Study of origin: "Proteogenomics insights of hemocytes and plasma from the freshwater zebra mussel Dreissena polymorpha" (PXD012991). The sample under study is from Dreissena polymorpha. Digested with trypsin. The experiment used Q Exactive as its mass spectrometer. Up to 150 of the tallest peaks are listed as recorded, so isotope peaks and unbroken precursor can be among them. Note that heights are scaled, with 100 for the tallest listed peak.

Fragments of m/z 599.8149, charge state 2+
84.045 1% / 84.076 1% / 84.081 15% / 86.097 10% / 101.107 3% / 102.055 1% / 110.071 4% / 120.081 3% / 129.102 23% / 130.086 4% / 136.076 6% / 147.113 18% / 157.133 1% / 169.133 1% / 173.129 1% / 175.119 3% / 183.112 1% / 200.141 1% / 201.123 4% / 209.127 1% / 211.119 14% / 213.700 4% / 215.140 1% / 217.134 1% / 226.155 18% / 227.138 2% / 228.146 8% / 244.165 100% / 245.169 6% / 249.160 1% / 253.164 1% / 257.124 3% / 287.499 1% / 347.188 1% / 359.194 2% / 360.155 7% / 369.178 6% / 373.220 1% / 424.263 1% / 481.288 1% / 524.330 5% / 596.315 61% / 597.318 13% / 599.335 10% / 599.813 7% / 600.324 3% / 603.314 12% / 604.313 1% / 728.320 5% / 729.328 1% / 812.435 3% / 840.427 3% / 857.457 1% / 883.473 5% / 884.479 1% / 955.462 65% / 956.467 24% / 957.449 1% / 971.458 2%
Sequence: ARPVGDPFDPK [0.99]
Mods: none; Formula: C54H83N15O16; Calculated monoisotopic mass: 1197.6142 Da; Matched intensity: 82%; Bonds covered: 8 of 10; Precursor neutral mass: 1197.615 Da
Peak identities: 84.081 -> Imm-K-NH3, 101.107 -> Imm-K, 120.081 -> Imm-F, 129.102 -> y(1)-H2O, 130.086 -> y(1)-NH3, 147.113 -> y(1), 211.119 -> b(2)-NH3, 226.155 -> y(2)-H2O, 227.138 -> y(2)-NH3, 228.146 -> b(2), 244.165 -> y(2), 245.169 -> y(2) M+1, 347.188 -> b(7)++, 359.194 -> y(3), 360.155 -> int DPF, 369.178 -> int PVGD, 424.263 -> b(4), 481.288 -> b(5), 596.315 -> b(6), 597.318 -> b(6) M+1, 599.813 -> parent++, 603.314 -> y(5), 604.313 -> y(5) M+1, 955.462 -> b(9), 956.467 -> b(9) M+1